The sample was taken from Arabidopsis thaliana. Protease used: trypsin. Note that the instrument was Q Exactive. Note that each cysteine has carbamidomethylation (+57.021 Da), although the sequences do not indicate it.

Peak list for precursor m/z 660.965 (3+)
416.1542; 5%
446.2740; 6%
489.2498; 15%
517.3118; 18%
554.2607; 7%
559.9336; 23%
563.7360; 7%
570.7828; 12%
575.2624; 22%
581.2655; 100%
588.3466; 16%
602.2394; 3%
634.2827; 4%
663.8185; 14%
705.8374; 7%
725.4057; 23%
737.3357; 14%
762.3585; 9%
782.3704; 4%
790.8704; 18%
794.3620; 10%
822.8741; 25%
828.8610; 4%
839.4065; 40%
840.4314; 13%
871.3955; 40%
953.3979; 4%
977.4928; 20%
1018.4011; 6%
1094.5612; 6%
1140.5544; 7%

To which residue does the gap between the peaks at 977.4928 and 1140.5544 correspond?
The gap equals 163.0616 and corresponds to tyrosine (Y), which has a residue mass of 163.0633.

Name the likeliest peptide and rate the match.
[Gln->pyro-Glu]-QQPGNM[Oxidation]WYHDHAAGLTR
Est. probability: 99%
Lower-ranked matches: -

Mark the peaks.
internal YHD	416.1542
y4	446.2740
y9^2	489.2498
y5	517.3118
y10^2	570.7828
y15^3	581.2655
y6	588.3466
internal WYHD	602.2394
y11^2	663.8185
y7	725.4057
y12^2	737.3357
y13-CH4SO^2	762.3585
y14-CH4SO^2	790.8704
y13^2	794.3620
y14^2	822.8741
y8	840.4314
y15^2	871.3955
y9	977.4928
y10	1140.5544